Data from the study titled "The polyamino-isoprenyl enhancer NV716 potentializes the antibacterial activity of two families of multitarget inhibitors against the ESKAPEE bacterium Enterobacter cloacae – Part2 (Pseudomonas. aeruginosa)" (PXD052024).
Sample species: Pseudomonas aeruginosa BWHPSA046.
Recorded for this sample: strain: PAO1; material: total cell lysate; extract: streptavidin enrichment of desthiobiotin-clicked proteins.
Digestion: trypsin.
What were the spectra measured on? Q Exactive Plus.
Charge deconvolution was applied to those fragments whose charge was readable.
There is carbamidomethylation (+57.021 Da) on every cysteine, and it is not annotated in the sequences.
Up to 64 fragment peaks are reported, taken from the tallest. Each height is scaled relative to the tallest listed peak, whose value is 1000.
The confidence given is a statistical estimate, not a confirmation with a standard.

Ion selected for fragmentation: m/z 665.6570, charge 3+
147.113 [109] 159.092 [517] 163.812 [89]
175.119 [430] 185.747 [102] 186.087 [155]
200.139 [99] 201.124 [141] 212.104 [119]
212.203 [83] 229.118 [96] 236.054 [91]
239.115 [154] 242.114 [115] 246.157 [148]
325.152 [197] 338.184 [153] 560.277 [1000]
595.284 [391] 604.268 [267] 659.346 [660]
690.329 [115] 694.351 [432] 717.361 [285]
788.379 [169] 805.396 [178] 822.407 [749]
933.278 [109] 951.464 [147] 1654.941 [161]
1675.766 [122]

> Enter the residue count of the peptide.
Residues: 17.

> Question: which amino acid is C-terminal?
Arginine, R.

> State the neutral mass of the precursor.
1993.949 Da, where the mass equals 3 times (m/z − 1.00728).

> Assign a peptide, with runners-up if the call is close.
M(+15.99)LDEVLAANAEQVEQYR
Est. probability: 0.99

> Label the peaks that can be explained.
[(175.119, "y1"), (338.184, "y2"), (595.284, "y4"), (694.351, "y5"), (822.407, "y6"), (951.464, "y7"), (604.268, "b5"), (717.361, "b6"), (788.379, "b7"), (805.396, "y6-NH3"), (186.087, "int(AN)"), (201.124, "int(LD-CO)"), (229.118, "int(LD)")]

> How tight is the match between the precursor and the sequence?
Against the calculated m/z of 665.6544, the error is +3.8 ppm.